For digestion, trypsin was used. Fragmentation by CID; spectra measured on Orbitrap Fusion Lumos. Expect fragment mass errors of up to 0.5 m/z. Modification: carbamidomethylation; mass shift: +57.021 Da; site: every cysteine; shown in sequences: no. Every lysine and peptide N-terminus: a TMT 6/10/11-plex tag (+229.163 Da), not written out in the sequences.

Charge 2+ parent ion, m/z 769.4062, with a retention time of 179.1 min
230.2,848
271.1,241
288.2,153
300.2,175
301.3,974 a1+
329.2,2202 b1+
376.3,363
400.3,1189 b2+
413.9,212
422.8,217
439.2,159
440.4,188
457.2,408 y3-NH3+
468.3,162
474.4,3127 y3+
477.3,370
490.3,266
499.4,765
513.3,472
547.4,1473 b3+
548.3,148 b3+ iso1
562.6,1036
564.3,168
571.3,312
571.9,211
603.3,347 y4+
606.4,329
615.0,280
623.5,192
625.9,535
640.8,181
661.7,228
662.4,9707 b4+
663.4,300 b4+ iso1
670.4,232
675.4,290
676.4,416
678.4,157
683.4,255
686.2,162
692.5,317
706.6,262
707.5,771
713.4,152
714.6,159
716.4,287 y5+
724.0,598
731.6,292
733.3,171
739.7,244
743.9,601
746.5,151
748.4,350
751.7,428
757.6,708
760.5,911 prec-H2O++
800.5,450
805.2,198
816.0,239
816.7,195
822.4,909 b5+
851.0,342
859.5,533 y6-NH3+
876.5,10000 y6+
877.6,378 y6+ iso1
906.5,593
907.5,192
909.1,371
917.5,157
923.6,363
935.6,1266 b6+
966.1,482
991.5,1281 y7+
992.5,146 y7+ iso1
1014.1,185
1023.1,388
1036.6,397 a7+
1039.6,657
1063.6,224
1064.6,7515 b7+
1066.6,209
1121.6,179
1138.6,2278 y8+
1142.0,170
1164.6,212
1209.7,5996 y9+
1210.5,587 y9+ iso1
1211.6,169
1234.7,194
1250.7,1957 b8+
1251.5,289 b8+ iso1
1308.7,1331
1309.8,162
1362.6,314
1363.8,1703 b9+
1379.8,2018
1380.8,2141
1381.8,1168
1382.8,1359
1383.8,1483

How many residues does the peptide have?
It has 10 residues.

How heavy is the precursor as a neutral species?
1536.798 Da, the result of (m/z minus 1.00728) times 2.

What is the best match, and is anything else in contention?
VAFDCLEWIR
P(correct): 99%

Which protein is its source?
RecQ-like DNA helicase BLM (BLM, P54132), residues 874 to 883.

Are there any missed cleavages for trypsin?
No.

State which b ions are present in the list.
b1, b2, b3, b4, b5, b6, b7, b8 and b9.